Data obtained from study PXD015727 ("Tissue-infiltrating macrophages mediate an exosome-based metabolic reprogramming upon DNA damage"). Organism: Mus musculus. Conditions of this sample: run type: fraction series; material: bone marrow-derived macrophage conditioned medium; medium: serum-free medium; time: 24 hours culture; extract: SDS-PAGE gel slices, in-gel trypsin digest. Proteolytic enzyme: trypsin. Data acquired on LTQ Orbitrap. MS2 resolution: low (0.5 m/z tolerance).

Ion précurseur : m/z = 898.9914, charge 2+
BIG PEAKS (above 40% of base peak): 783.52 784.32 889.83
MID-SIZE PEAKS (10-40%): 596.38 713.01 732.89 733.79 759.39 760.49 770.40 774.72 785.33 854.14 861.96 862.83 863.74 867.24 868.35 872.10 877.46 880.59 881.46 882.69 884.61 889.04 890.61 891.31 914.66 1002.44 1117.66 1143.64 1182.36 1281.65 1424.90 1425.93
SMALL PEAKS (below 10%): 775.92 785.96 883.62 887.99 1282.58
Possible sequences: {"[Carbamidomethyl]-NSNPALNDNLEKGLLK": "35%"}
Observed mass: 1795.968 Da
Assignments:
914.66,y8+
1143.64,y10+ +ND
1424.90,y13+ +PAL
783.52,y7-NH3+
713.01,y13++ or b13++
889.83,precursor-H2O++
1425.93,y13+ M+1